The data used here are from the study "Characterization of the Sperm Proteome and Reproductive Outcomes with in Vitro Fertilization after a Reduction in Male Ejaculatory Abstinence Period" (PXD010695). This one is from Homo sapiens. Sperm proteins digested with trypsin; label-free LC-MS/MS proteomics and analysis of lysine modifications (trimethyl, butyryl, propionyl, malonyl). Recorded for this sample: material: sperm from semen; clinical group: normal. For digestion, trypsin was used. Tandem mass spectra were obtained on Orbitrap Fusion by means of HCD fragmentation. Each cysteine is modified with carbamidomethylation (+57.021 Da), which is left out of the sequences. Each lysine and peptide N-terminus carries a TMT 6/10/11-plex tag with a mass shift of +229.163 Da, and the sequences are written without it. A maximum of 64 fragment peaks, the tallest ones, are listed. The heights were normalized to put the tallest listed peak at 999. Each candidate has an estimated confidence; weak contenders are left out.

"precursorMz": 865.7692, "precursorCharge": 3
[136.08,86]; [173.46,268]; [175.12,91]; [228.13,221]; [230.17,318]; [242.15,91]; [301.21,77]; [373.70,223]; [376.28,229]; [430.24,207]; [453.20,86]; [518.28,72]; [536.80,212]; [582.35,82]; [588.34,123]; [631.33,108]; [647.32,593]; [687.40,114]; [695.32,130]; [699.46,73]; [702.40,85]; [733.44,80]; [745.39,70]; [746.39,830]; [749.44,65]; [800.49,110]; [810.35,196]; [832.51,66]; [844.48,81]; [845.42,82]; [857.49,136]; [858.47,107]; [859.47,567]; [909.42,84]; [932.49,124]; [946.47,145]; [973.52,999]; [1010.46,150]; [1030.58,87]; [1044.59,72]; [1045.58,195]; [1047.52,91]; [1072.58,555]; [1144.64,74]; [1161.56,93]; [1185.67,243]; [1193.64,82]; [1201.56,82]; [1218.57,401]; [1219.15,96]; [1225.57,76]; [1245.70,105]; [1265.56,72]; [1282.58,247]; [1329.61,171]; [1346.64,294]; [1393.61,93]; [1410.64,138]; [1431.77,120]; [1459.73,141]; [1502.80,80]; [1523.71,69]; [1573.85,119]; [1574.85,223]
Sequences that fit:
- SSNEVLNVIQGNTTVDELM[+15.9949]MR, probability 55%
- SSNEVLNVIQGNTTVDELMM[+15.9949]R, probability 45%
Same sequence; the site is what is uncertain.
Identified fragments (best match):
175.12 → y1
228.13 → internal LN
230.17 → intact tag
242.15 → internal IQ
453.20 → y3
518.28 → b3
631.33 → y5-CH4SO
647.32 → b4
695.32 → y5
746.39 → b5
810.35 → y6
845.42 → y7-CH4SO
859.47 → b6
909.42 → y7
946.47 → y8-CH4SO
973.52 → b7
1010.46 → y8
1044.59 → a8
1047.52 → y9-CH4SO
1072.58 → b8
1161.56 → y10-CH4SO
1185.67 → b9
1218.57 → y11-CH4SO
1265.56 → y11-NH3
1282.58 → y11
1346.64 → y12-CH4SO
1393.61 → y12-NH3
1410.64 → y12
1459.73 → y13-CH4SO
1523.71 → y13